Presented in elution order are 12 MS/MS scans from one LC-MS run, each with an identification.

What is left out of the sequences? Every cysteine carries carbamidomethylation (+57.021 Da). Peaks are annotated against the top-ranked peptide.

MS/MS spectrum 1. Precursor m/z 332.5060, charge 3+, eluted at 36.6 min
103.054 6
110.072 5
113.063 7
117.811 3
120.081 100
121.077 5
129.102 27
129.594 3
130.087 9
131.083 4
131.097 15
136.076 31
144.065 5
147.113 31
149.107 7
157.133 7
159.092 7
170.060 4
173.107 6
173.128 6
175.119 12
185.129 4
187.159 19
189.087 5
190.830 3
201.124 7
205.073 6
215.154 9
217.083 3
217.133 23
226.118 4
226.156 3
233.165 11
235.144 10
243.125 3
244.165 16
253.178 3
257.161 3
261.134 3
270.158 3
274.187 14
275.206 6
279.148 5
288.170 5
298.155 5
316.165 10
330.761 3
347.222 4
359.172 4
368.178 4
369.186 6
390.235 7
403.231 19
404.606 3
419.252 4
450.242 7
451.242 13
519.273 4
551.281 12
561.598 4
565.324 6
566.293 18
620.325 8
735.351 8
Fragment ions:
147.113 y1
275.206 y2
390.235 y3
519.273 y4
620.325 y5
735.351 y6
368.178 y6(2+)
129.102 y1-H2O
130.087 y1-NH3
129.594 y2-NH3(2+)
359.172 y6-H2O(2+)
233.165 a2
120.081 immonium F
Interpretation: FLDTEDKK
Probability correct: 99%
Lower-ranked matches: none found
Mods: none
Cleavages seen: 6 of 7

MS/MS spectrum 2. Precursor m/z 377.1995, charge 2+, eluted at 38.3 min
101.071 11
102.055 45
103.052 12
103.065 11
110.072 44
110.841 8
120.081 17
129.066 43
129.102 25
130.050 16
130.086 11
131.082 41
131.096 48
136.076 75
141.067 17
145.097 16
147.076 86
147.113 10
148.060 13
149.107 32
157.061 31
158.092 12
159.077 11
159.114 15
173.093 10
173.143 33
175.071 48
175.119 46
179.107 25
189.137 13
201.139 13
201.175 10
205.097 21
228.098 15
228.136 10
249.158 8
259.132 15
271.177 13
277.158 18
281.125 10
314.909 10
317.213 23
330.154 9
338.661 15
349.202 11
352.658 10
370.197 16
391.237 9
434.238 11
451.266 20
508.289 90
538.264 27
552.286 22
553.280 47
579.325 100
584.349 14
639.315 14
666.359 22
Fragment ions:
175.119 y1
451.266 y3
508.289 y4
579.325 y5
666.359 y6
175.071 b2
158.092 y1-NH3
271.177 y2-NH3
434.238 y3-NH3
157.061 b2-H2O
228.098 b3-H2O
147.076 a2
136.076 immonium Y
Interpretation: SSAGYLR
Probability correct: 98%
Lower-ranked matches: none found
Mods: none
Cleavages seen: 5 of 6

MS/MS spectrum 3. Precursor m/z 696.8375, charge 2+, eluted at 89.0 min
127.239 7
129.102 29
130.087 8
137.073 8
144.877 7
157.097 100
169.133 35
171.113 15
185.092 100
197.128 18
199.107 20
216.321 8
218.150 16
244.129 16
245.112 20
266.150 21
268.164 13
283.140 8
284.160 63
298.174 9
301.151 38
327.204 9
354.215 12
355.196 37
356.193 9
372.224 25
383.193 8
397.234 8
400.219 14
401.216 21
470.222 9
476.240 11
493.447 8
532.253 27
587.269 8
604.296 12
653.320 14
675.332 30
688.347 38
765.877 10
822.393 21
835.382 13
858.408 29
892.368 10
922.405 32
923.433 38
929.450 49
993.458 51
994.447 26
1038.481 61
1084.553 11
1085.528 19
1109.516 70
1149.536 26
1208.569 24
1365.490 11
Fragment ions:
218.150 y2
476.240 y4
604.296 y5
675.332 y6
822.393 y7
923.433 y8
1038.481 y9
1109.516 y10
1208.569 y11
653.320 y12(2+)
185.092 b2
284.160 b3
355.196 b4
470.222 b5
129.102 y1-H2O
130.087 y1-NH3
587.269 y5-NH3
266.150 b3-H2O
157.097 a2
327.204 a4
169.133 int PV-CO
171.113 int VA
197.128 int PV
268.164 int PVA
383.193 int PVAD
Interpretation: SPVADTFAQEEAK
Probability correct: 99%
Lower-ranked matches: none found
Mods: none
Cleavages seen: 10 of 12

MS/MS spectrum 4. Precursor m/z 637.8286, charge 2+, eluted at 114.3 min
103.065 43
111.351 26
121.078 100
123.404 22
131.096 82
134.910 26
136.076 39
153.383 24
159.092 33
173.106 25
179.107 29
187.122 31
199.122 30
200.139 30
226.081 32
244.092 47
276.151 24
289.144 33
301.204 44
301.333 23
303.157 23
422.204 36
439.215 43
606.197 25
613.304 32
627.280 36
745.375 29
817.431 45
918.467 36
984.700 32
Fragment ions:
276.151 y2
817.431 y7
918.467 y8
244.092 b2
226.081 b2-H2O
Interpretation: ENLTLGEIEEK
Probability correct: 90%
Lower-ranked matches: none found
Mods: none
Cleavages seen: 4 of 10

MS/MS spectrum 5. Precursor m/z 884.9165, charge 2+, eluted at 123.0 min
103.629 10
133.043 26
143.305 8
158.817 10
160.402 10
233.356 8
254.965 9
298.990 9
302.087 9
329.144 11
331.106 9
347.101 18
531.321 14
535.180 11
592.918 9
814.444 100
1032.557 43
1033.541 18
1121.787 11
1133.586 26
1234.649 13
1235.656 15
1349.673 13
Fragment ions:
531.321 y5
814.444 y8
1032.557 y10
1133.586 y11
1234.649 y12
1349.673 y13
535.180 b5
331.106 b3-H2O
347.101 int CAD
133.043 immonium C(cam)
1235.656 y12 13C
Interpretation: STCADTTFAPGEGVSLR
Probability correct: 90%
Lower-ranked matches: none found
Mods: only the fixed ones
Cleavages seen: 6 of 16

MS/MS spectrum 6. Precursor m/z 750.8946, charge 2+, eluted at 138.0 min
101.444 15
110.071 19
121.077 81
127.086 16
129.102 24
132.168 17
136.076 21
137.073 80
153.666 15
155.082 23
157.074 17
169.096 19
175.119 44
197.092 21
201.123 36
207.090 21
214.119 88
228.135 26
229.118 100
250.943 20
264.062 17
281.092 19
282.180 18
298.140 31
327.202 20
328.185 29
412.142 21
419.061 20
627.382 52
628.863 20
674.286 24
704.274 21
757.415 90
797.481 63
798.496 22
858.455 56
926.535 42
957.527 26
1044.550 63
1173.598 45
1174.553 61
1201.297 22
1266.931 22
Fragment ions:
757.415 y7
858.455 y8
957.527 y9
1044.550 y10
1173.598 y11
229.118 b2
328.185 b3
129.102 y1-H2O
201.123 a2
298.140 int PEA
Interpretation: LDVESVTPEALAEK
Probability correct: 90%
Lower-ranked matches: none found
Mods: none
Cleavages seen: 6 of 13

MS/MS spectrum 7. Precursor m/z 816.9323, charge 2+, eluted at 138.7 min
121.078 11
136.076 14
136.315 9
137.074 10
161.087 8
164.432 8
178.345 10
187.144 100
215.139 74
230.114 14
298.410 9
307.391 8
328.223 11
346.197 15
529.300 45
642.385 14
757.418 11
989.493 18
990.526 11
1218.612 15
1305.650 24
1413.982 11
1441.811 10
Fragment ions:
529.300 y5
642.385 y6
757.418 y7
989.493 y9
1218.612 y11
1305.650 y12
215.139 b2
328.223 b3
187.144 a2
230.114 int TQ
Interpretation: TILSTQTMDLPEGVK
Probability correct: 99%
Lower-ranked matches: none found
Mods: none
Cleavages seen: 7 of 14

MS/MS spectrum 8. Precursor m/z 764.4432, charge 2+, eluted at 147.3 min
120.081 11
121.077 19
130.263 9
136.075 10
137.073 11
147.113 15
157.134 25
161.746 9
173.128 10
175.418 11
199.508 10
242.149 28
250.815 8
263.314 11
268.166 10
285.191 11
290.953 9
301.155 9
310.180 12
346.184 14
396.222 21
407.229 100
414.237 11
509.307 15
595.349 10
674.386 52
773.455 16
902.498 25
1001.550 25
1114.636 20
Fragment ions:
147.113 y1
310.180 y2
407.229 y3
674.386 y6
773.455 y7
902.498 y8
1114.636 y10
242.149 b3
414.237 b5
396.222 b5-H2O
509.307 b6-H2O
157.134 a2
268.166 int VPA
136.075 immonium Y
Interpretation: LAGATLVEVPAVPYK
Probability correct: 99%
Lower-ranked matches: none found
Mods: none
Cleavages seen: 8 of 14

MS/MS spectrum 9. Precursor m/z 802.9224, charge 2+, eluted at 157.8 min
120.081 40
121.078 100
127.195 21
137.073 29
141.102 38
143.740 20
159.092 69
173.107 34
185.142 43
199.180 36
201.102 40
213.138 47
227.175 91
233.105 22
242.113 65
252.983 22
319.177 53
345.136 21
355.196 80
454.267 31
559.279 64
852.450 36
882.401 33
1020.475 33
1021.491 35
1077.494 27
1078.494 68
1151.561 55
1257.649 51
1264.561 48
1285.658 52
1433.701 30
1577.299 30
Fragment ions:
559.279 y5
1151.561 y11
242.113 b2
355.196 b3
454.267 b4
Interpretation: (ac)-AQLVGTYATVPGTER
Probability correct: 90%
Lower-ranked matches: none found
Mods: acetylation on the N-terminus
Cleavages seen: 4 of 14

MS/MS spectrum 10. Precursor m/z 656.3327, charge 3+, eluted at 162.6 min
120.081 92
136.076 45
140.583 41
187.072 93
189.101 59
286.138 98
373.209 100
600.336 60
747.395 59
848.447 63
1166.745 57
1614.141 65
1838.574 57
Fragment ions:
373.209 y3
600.336 y5
747.395 y6
848.447 y7
187.072 b2
286.138 b3
120.081 immonium F
136.076 immonium Y
Interpretation: DAVAQYTLEQTFLNPEK
Probability correct: 90%
Lower-ranked matches: none found
Mods: none
Cleavages seen: 6 of 16

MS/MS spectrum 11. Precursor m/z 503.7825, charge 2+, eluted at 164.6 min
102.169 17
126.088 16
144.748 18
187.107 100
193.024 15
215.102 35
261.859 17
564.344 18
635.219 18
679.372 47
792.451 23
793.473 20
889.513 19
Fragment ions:
564.344 y4
679.372 y5
792.451 y6
215.102 b2
187.107 a2
Interpretation: DVLDYLIR
Probability correct: 90%
Lower-ranked matches: none found
Mods: none
Cleavages seen: 3 of 7

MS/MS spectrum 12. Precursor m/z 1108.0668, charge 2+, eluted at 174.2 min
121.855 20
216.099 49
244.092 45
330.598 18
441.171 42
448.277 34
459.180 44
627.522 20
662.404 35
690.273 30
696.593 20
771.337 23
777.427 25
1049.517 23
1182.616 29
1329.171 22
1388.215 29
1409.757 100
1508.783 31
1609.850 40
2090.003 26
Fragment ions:
448.277 y4
662.404 y6
777.427 y7
1182.616 y10
1409.757 y13
1508.783 y14
1609.850 y15
244.092 b2
459.180 b4
441.171 b4-H2O
690.273 b6-NH3
216.099 a2
Interpretation: NENTFTVGGLYELDTLTTVK
Probability correct: 90%
Lower-ranked matches: none found
Mods: none
Cleavages seen: 9 of 19

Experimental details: Species: Physcomitrium patens. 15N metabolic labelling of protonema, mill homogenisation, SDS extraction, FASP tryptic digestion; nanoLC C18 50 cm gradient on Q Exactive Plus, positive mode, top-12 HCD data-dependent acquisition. Conditions of this sample: material: protonema; treatment: low light; mixed genotypes: wild type background (plastid roGFP2 sensor line) and gr1 knockout. Protein cleavage by trypsin. Fragmentation was carried out by HCD.